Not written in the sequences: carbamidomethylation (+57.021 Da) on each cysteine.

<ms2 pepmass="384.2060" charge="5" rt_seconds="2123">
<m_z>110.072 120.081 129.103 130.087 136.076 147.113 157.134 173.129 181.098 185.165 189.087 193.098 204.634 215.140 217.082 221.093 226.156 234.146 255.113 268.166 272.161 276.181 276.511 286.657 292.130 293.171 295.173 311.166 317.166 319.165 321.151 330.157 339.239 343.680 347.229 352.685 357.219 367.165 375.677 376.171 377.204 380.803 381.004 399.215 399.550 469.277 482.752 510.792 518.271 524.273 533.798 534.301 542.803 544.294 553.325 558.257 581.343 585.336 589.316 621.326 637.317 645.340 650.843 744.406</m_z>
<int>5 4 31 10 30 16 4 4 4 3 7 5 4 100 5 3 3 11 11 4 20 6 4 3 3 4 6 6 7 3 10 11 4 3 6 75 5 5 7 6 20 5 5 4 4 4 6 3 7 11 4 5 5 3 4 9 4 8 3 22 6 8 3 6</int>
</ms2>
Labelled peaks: y1 +K at 147.113 | y2 +S at 234.146 | y3 +I at 347.229 | y5 +TH at 585.336 | y5 2+ at 293.171 | y6 2+ +K at 357.219 | y7 3+ +L at 276.181 | y9 2+ +EE at 542.803 | y11 2+ +SE at 650.843 | b2 +PK at 226.156 | b6 2+ at 352.685 | y1-H2O at 129.103 | y1-NH3 at 130.087 | y8-H2O 2+ at 469.277 | y9-H2O 2+ at 533.798 | b6-H2O 2+ at 343.680 | precursor-NH3 5+ at 380.803 | Imm-H at 110.072 | Imm-Y at 136.076 | precursor-NH3 5+ M+1 at 381.004 | y9-H2O 2+ M+1 at 534.301
Shortlist:
#1 PKVEYSEEELKTHISK (99%)
Elemental formula: C85H137N21O29 | Theoretical neutral mass: 1915.9891 Da | Matched intensity: 40% | Backbone bonds with an ion: 10 of 15 | Stretches of unproven order: P1-K2, V3-Y5, T12-H13

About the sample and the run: Sample organism: Homo sapiens. The enzyme used for digestion was trypsin. Precursors were fragmented using HCD.